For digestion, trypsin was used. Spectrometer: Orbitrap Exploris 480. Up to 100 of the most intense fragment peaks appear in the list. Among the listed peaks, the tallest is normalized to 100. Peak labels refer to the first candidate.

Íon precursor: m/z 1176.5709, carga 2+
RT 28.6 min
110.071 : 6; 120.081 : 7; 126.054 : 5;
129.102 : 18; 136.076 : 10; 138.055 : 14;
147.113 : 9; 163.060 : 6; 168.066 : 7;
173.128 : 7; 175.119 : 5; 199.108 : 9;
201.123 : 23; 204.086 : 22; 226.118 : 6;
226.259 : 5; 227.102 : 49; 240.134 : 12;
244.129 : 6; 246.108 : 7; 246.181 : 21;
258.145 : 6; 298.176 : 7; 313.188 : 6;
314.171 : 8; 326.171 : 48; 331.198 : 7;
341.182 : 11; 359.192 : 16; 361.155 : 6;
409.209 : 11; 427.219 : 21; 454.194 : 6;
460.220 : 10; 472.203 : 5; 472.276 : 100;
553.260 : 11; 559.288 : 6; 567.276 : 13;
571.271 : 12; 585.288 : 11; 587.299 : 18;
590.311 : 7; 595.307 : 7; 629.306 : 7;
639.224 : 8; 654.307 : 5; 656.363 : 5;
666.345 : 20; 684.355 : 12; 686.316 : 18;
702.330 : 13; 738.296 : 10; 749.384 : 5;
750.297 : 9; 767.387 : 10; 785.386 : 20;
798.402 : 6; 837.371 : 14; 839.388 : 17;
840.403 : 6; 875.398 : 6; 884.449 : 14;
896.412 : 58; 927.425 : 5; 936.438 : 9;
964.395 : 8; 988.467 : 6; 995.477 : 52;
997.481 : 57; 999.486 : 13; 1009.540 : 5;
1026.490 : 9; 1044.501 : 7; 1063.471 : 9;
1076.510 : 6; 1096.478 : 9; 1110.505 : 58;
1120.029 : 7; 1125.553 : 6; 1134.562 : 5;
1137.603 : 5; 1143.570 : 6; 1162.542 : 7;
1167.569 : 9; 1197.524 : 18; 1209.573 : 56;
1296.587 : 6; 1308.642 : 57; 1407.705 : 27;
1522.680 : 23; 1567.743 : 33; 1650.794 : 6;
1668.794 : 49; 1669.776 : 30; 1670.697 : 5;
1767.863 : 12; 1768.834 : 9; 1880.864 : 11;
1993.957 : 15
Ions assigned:
m/z 147.113: y1
m/z 246.181: y2
m/z 472.276: y4
m/z 587.299: y5
m/z 702.330: y6
m/z 839.388: y7
m/z 896.412: y8
m/z 995.477: y9
m/z 1110.505: y10
m/z 1209.573: y11
m/z 1308.642: y12
m/z 1407.705: y13
m/z 1567.743: y14
m/z 1668.794: y15
m/z 1767.863: y16
m/z 1993.957: y18
m/z 997.481: y18²⁺
m/z 1076.510: y20²⁺
m/z 1120.029: y21²⁺
m/z 201.123: b2
m/z 258.145: b3
m/z 359.192: b4
m/z 585.288: b6
m/z 684.355: b7
m/z 1044.501: b10
m/z 1143.570: b11
m/z 1880.864: b18
m/z 129.102: y1-H2O
m/z 988.467: y18-H2O²⁺
m/z 240.134: b3-H2O
m/z 341.182: b4-H2O
m/z 567.276: b6-H2O
m/z 666.345: b7-H2O
m/z 767.387: b8-H2O
m/z 927.425: b9-H2O
m/z 1026.490: b10-H2O
m/z 1125.553: b11-H2O
m/z 173.128: a2
m/z 331.198: a4
m/z 656.363: a7
m/z 1167.569: parent-H2O²⁺
m/z 199.108: int TP
m/z 227.102: int PE
m/z 246.108: int SGT
m/z 314.171: int VVD
m/z 326.171: int PEV
m/z 361.155: int VTC(+57.02)
m/z 427.219: int TPEV
m/z 460.220: int VTC(+57.02)V
m/z 686.316: int PEVTC(+57.02)V
m/z 110.071: imm. H
Rank 1: ISGTPEVTC(+57.02)VVVDVGHDDPEVK
How sure: 99%
Alternatives: none in contention
Modified residues: carbamidomethylation on C9
Chemical formula: C100H162N26O37S
Calculated mass: 2351.1315 Da
Precursor mass error: -1.8 ppm
Explained intensity: 71%
Backbone bonds with an ion: 19 of 21
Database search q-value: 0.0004
Residues the ladder does not order: P5-E6, P19-E20